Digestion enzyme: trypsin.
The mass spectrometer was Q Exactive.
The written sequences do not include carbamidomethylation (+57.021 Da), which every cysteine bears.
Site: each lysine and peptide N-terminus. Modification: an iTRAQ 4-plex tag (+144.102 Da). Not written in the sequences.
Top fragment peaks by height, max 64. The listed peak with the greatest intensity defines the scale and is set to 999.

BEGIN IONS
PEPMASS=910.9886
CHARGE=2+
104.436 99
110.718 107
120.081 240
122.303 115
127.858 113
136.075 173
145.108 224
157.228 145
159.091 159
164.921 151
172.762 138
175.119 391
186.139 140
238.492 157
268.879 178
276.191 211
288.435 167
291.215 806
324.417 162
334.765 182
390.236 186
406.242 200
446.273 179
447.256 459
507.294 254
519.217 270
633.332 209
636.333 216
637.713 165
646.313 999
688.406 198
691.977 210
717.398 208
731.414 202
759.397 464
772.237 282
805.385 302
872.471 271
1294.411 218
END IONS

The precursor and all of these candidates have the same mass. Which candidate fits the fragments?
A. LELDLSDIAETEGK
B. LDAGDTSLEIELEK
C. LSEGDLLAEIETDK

Best fit: C
b and y ions with a match: 1 for A, 1 for B and 7 for C.

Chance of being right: 99%
Fragment ions: {"145.11": "cleaved tag", "291.22": "y1", "406.24": "y2", "446.27": "a3", "507.29": "y3", "636.33": "y4", "646.31": "b5", "731.41": "y5-H2O", "759.40": "b6", "872.47": "b7"}